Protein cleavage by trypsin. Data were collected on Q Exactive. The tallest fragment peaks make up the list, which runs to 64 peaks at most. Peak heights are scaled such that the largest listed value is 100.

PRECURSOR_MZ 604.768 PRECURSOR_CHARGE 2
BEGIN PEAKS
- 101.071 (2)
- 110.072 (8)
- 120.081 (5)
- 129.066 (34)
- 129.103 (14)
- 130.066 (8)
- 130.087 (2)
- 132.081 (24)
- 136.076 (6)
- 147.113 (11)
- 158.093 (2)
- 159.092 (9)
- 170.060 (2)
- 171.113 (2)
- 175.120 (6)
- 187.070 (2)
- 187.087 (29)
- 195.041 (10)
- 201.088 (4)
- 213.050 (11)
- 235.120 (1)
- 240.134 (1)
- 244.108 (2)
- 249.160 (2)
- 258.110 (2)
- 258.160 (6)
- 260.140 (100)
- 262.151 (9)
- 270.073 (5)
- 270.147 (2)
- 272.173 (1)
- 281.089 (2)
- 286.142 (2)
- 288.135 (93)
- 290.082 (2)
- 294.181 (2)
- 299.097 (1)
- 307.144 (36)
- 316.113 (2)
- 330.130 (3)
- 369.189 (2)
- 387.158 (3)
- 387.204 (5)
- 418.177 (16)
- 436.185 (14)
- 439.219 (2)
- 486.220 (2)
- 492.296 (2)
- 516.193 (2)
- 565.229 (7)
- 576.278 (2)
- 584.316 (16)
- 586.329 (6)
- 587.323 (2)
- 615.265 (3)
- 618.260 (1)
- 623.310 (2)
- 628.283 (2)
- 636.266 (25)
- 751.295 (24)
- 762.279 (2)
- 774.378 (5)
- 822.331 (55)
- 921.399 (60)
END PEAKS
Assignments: y1 147.113; y2 307.144; y3 436.185; y4 565.229; y5 636.266; y6 751.295; y7 822.331; y8 921.399; b2 288.135; b3 387.204; y1-H2O 129.103; y1-NH3 130.087; y3-H2O 418.177; y5-H2O 618.260; b3-H2O 369.189; a2 260.140; internal VA 171.113; internal AD 187.070; internal AE 201.088; internal ADA 258.110; internal VAD 286.142; internal EC(cam) 290.082; internal DAE 316.113; internal AEE 330.130; imm W 159.092
Assignment: TWVADAEEC(cam)K [99%]
Calculated mass: 1207.5179 Da
Explained intensity: 68%
Bonds covered: 8 of 9